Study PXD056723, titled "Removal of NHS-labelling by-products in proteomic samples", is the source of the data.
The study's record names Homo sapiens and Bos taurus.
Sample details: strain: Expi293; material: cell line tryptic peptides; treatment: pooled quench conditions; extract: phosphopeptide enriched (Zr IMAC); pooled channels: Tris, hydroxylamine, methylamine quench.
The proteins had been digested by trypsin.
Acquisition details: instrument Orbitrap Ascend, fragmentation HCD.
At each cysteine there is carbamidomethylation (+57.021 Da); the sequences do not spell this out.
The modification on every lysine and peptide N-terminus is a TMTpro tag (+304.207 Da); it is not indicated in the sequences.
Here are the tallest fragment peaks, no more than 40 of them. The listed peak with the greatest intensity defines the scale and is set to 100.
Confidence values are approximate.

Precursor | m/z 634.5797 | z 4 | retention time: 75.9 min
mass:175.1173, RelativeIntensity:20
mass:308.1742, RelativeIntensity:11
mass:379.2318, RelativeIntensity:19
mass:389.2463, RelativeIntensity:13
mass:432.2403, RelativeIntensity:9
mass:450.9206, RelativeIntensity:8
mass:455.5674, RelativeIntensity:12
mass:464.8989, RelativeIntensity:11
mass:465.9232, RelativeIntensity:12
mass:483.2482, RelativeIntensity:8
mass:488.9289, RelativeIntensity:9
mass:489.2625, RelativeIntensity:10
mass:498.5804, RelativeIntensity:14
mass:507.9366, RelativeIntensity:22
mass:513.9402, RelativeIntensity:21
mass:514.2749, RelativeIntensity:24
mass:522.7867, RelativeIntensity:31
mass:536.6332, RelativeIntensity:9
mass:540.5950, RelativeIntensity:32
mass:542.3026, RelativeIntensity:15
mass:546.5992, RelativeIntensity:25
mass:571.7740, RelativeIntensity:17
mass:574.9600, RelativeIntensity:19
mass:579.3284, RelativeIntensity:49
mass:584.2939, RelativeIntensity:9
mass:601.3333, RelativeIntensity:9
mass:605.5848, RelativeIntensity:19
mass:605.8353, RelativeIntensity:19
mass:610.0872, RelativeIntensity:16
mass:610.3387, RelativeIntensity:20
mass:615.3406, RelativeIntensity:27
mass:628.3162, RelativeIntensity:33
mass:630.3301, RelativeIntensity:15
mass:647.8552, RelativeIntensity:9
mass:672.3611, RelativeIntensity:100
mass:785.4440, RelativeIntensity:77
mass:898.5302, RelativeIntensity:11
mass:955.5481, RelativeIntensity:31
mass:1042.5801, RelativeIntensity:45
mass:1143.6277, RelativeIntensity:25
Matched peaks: 175.12 y(1) +R; 389.25 y(3) +TL; 615.34 y(5) +PE; 308.17 y(5)++; 672.36 y(6) +G; 785.44 y(7) +L; 898.53 y(8) +I; 955.55 y(9) +G; 1042.58 y(10) +S; 1143.63 y(11) +T; 571.77 b(7)++; 628.32 b(8)++ +L; 464.90 b(9)+++ +H; 498.58 b(10)+++ +T; 546.60 b(12)+++ +SG; 584.29 b(13)+++ +I; 379.23 b(4)-H3PO4++; 522.79 b(7)-H3PO4++; 579.33 b(8)-H3PO4++; 647.86 b(9)-H3PO4++; 610.09 precursor-H3PO4++++; 630.33 precursor-NH3++++; 610.34 precursor-H3PO4++++ isotope
Suggested sequence: RQVS(ph)ASELHTSGILGPETLR [0.95]; alternatively RQVSAS(ph)ELHTSGILGPETLR [0.05]
Localization is not certain.
PTMs: phosphorylation on S4
Calculated monoisotopic mass: 2534.3179 Da
Mass error: -11.1 ppm
Explained intensity: 71%
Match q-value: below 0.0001
Measured neutral mass: 2534.290 Da